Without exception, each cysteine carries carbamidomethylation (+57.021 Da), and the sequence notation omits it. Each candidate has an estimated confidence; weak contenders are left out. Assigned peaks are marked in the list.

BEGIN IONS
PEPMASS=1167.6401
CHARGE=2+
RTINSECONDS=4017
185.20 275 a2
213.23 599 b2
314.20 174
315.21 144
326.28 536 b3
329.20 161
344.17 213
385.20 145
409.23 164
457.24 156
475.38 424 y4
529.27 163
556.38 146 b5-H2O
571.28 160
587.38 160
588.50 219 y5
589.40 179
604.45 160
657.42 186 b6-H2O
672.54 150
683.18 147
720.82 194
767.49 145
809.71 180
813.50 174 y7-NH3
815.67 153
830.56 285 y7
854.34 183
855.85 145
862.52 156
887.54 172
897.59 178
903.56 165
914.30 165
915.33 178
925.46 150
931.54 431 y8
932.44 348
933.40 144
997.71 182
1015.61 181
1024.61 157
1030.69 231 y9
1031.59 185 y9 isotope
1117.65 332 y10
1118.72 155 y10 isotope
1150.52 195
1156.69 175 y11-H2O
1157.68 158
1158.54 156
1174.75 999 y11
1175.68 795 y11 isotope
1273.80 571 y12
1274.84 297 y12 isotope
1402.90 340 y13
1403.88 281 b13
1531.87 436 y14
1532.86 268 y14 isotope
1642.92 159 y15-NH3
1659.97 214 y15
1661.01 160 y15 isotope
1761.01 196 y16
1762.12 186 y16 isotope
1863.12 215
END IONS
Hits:
  VLLFTTQEEVGSVTNQLNTLK (99%)
Intensity explained: 60% | Backbone bonds with an ion: 14 of 20 | Protein match: ATP-dependent DEAD/H RNA helicase, putative (Tb11.02.4920, Q384W4) | Location: 366-386 | Precursor neutral mass: 2333.266 Da | Order not shown by the fragments: V1-L2, F4-T5, N15-Q16, N18-K21

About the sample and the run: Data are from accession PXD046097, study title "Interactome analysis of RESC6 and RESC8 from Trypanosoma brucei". The material is from Trypanosoma brucei. The study asks how the organizer protein RESC14 shapes protein interactions within the RNA editing substrate binding complex in Trypanosoma brucei mitochondria. RESC6 and RESC8 were TurboID-tagged in a RESC14 RNAi background, biotinylated mitochondrial proteins were pulled down with streptavidin, and the parental 29-13 cells served as the negative control. Proteolysis was carried out with trypsin. Mass spectrometer: Orbitrap Fusion Lumos. Fragmentation method: HCD. Expect fragment mass errors of up to 0.5 m/z.